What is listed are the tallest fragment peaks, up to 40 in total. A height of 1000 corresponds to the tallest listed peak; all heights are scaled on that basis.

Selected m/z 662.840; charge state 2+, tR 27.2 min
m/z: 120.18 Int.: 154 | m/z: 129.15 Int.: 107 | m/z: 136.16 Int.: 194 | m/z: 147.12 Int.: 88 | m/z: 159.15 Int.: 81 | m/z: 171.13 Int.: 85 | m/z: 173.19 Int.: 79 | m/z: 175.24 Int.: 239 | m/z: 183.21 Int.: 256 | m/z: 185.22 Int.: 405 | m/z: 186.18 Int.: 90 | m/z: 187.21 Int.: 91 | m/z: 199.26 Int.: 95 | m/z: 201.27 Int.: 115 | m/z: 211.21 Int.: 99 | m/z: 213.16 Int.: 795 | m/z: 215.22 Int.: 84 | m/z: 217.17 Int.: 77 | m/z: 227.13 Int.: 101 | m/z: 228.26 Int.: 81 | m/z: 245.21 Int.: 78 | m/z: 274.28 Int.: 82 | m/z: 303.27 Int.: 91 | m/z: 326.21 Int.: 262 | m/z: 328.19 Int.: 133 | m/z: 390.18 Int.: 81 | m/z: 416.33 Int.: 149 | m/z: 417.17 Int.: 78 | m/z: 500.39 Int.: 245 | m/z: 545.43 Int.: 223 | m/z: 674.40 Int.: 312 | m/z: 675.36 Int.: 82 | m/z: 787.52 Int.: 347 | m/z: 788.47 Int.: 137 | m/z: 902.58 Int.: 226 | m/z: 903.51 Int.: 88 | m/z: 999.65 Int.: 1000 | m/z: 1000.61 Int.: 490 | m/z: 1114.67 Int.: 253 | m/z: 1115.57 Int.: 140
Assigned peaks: 175.24 -> y(1) | 183.21 -> a(2) | 211.21 -> b(2) | 303.27 -> y(2) | 326.21 -> b(3) | 416.33 -> y(3) | 500.39 -> y(8)^2 | 545.43 -> y(4) | 674.40 -> y(5) | 675.36 -> y(5) 13C | 787.52 -> y(6) | 788.47 -> y(6) 13C | 902.58 -> y(7) | 903.51 -> y(7) 13C | 999.65 -> y(8) | 1000.61 -> y(8) 13C | 1114.67 -> y(9) | 1115.57 -> y(9) 13C
Call: LPDPDIEEIQR
Reliability: 99%
Other contenders: none in contention
Modifications: none
Theoretical neutral mass: 1323.6670 Da
Share of listed intensity explained: 59%
Backbone bonds with an ion: 9 of 10
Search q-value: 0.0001
Protein's organism: Apis mellifera
Observed mass: 1323.665 Da

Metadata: The sample derives from Apis mellifera. The sample: material: hemocytes; extract: cell-surface tryptic shaving peptides. Cleaved with trypsin. MS2 spectra: HCD, acquired on Orbitrap Exploris 240. Low-resolution MS/MS; allow 0.5 m/z on fragment masses.